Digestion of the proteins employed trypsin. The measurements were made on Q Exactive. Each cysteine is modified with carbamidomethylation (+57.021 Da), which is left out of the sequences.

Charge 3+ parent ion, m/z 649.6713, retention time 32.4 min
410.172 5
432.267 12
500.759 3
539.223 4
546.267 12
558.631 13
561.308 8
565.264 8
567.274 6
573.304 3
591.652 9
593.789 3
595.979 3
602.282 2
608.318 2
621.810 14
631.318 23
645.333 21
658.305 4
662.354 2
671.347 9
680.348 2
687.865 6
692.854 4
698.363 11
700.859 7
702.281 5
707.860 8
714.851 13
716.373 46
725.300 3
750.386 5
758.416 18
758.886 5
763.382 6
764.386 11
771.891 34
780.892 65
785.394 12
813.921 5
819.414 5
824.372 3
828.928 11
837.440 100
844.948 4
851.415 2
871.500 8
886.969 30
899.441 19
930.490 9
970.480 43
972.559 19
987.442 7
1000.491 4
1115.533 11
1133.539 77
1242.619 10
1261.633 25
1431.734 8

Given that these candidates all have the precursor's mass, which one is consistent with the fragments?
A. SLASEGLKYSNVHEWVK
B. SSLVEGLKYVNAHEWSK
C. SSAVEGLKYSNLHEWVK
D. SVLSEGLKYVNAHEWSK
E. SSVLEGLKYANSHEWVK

E, namely SSVLEGLKYANSHEWVK.

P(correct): 99%
Peak assignments:
432.27	y_3
561.31	y_4
698.36	y_5
785.39	y_6
899.44	y_7
970.48	y_8
1133.54	y_9
567.27	y_9²⁺
1261.63	y_10
631.32	y_10²⁺
687.87	y_11²⁺
1431.73	y_12
716.37	y_12²⁺
780.89	y_13²⁺
837.44	y_14²⁺
558.63	y_14³⁺
886.97	y_15²⁺
591.65	y_15³⁺
930.49	y_16²⁺
851.42	b_15²⁺
680.35	y_5-H2O
1115.53	y_9-H2O
707.86	y_12-NH3²⁺
771.89	y_13-H2O²⁺
828.93	y_14-NH3²⁺
573.30	b_11-NH3²⁺